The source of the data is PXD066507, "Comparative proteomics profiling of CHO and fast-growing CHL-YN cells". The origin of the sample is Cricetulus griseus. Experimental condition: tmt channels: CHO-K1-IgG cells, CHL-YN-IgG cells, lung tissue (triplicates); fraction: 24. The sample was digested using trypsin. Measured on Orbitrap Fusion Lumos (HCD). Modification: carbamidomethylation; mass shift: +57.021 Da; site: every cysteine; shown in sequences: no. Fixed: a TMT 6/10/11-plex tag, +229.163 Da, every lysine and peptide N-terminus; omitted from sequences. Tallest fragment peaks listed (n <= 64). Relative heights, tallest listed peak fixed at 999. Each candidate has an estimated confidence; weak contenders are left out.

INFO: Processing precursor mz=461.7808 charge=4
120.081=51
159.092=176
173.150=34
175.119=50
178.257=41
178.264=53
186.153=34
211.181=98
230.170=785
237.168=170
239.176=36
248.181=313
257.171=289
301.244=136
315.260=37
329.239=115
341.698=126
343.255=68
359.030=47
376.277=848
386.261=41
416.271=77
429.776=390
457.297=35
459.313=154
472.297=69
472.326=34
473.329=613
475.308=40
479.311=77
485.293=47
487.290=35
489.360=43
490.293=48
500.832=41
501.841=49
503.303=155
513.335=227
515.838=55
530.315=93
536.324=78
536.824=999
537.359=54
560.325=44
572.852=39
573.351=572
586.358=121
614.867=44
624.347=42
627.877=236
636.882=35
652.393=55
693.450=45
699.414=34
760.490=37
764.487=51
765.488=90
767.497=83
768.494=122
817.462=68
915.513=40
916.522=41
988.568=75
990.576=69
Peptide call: VSSLGKDWHK
ID confidence: high, 99%
Modified residues: only the fixed ones
Chemical formula: C76[13C]12H141N18[15N]3O21
Mass error: +0.9 ppm
Cleavages seen: 9 of 9
Neutral mass: 1843.094 Da
Order not shown by the fragments: none
Annotated peaks: 159.092 [imm. W], 230.170 [cleaved tag], 257.171 [y2^2], 301.244 [a1], 329.239 [b1], 341.698 [y3-17^2], 376.277 [y1], 416.271 [b2], 475.308 [a3], 485.293 [b3-18], 503.303 [b3], 513.335 [y2], 515.838 [b6^2], 530.315 [GKD internal], 573.351 [b7^2], 586.358 [y5^2], 614.867 [y6^2], 699.414 [y3]